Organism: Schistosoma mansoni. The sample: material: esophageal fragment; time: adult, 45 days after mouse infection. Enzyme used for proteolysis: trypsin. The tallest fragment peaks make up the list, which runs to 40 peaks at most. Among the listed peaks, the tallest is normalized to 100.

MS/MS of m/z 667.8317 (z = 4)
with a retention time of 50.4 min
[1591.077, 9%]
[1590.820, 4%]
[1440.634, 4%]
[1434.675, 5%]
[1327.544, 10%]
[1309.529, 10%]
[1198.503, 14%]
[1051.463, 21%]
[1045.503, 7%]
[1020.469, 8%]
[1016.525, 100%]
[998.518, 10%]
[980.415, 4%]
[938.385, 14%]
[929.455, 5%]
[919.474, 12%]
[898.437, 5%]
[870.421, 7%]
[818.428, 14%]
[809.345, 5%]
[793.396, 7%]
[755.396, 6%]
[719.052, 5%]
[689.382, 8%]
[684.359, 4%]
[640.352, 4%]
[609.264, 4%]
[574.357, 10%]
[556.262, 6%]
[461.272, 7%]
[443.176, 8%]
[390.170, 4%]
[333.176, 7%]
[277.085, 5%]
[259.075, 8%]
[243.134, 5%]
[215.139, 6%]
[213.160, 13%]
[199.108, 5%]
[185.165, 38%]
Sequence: VLEM[+15.9949]IDNEHLAEEIPTEDLKADK
Confidence in the match: fairly confident, 90%
PTMs: oxidation on M4
Formula: C114H186N28O43S
Calculated mass: 2667.2949 Da
Precursor error: +1.0 ppm
Neutral mass: 2667.298 Da
What each peak is:
y9: 1016.525
a2: 185.165
y7: 818.428
b2: 213.160
y8: 919.474
y5: 574.357
y9-H2O: 998.518
internal EM[+15.9949]-H2O: 259.075
y6: 689.382
internal PTED: 443.176
y3: 333.176
y4: 461.272
internal PTEDL: 556.262
internal LE-CO: 215.139
internal PT: 199.108
internal LE: 243.134
internal EM[+15.9949]: 277.085
internal PTEDLK: 684.359
internal LEM[+15.9949]: 390.170